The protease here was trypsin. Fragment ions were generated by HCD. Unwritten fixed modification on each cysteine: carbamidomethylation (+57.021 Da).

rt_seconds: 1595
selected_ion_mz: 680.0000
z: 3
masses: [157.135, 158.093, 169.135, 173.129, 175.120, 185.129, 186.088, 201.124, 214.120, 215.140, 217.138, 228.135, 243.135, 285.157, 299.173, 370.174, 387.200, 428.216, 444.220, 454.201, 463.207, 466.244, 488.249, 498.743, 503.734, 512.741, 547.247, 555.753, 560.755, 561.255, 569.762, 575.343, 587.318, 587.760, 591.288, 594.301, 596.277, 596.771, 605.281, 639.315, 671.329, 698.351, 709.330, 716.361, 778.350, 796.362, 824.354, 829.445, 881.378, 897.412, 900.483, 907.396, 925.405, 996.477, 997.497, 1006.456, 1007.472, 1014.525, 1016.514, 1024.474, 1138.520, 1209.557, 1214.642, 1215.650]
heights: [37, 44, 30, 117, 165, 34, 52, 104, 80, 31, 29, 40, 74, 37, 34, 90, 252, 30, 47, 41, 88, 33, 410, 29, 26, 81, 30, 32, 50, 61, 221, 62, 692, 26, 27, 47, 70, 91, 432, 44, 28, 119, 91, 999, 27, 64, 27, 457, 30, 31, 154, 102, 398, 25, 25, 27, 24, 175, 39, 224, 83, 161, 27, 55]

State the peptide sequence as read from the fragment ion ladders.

The precursor ion at m/z 680.0000 carries charge 3+, so its neutral mass is 2036.978 Da.

From the C-terminus, the y series, with water plus one proton (19.018) as its origin:
y1 175.120: +156.102 = R
y3 387.200: +212.080 = perhaps D + P (order unknown)
y4 488.249: +101.049 = T
y5 587.318: +99.069 = V
y6 716.361: +129.043 = E
y7 829.445: +113.084 = L/I
y8 900.483: +71.038 = A
y9 1014.525: +114.042 = N
Last y -> MH+ (whole peptide): 1023.46 = a stretch of undetermined residues

b series, N-terminal residue first, counted from a proton (1.007):
b2 201.124: +200.117 = perhaps L/I + S, or T + V (order unknown)
b4 466.244: +265.120 = perhaps H + Q (order unknown)
b5 594.301: +128.057 = Q
b6 709.330: +115.029 = D
b7 796.362: +87.032 = S
b8 925.405: +129.043 = possibly E
b9 1024.474: +99.069 = V
b10 1138.520: +114.046 = N
b11 1209.557: +71.037 = A

These singly charged ions give only part of the sequence: [200.117][265.120]QDS[129.043]VNALEVT[212.080]R. Leu and Ile weigh the same, so both are written L.

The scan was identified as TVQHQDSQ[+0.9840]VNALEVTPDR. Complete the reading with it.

Gap 200.117 -> TV (200.116)
Gap 265.120 -> QH (265.117)
Gap 129.043 -> Q[+0.9840] (129.043)
Gap 212.080 -> PD (212.080)
Total: 2036.976 Da calculated, 2036.978 Da from the precursor.

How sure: near certain
Assignments: int AL-CO at 157.135; y1-NH3 at 158.093; a2 at 173.129; y1 at 175.120; int AL at 185.129; int NA at 186.088; b2 at 201.124; int VN at 214.120; int LE-CO at 215.140; int VQ at 228.135; int LE at 243.135; y5-H2O++ at 285.157; int NAL at 299.173; y3-NH3 at 370.174; y3 at 387.200; int NALE at 428.216; b8-H2O++ at 454.201; b8++ at 463.207; b4 at 466.244; y4 at 488.249; b9-H2O++ at 503.734; b9++ at 512.741; b10-H2O++ at 560.755; b10-NH3++ at 561.255; b10++ at 569.762; y5 at 587.318; b5 at 594.301; b11-H2O++ at 596.277; b11-NH3++ at 596.771; b11++ at 605.281; y6-H2O at 698.351; b6 at 709.330; y6 at 716.361; b7-H2O at 778.350; b7 at 796.362; y7 at 829.445; a8 at 897.412; y8 at 900.483; b8-H2O at 907.396; b8 at 925.405; a9 at 996.477; y9-NH3 at 997.497; b9-H2O at 1006.456; y9 at 1014.525; b9 at 1024.474; b10 at 1138.520; b11 at 1209.557